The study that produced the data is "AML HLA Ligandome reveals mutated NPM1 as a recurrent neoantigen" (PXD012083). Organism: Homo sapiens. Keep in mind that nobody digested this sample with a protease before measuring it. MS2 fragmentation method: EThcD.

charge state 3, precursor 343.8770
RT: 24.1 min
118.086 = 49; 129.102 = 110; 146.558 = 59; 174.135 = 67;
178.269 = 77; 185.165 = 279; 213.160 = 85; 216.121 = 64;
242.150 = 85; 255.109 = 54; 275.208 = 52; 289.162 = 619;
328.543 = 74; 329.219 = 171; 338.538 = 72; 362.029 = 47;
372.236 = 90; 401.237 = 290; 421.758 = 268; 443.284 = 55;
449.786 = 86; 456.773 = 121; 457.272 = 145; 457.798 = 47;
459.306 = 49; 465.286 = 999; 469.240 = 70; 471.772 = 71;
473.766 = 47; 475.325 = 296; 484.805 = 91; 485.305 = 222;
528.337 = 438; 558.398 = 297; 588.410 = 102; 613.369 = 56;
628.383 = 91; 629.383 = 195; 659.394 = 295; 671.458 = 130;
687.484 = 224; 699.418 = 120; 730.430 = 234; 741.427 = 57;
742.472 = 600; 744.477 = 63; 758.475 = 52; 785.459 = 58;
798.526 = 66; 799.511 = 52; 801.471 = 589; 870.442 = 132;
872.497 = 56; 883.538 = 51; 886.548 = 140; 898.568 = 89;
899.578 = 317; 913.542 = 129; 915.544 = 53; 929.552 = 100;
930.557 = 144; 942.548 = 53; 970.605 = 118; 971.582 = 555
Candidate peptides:
1. DRLTRAAKV [confident]
Elemental formula: C43H80N16O13; Calculated mass: 1028.6091 Da; Bond coverage: 8 of 8; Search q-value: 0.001; Source protein: Large ribosomal subunit protein uL5 (RPL11, P62913); Position in protein: 31-39; Species: Homo sapiens; Order taken from the database: none
Labelled peaks:
- 118.086: y1
- 457.798: y8^2
- 372.236: z4
- 528.337: z5
- 629.383: z6
- 742.472: z7
- 898.568: z8
- 449.786: z8^2
- 456.773: b8^2
- 289.162: c2
- 659.394: c5
- 730.430: c6
- 801.471: c7
- 401.237: c7^2
- 465.286: c8^2
- 628.383: y6-NH3
- 899.578: z8+H
- 255.109: b2-NH3
- 469.240: b4-NH3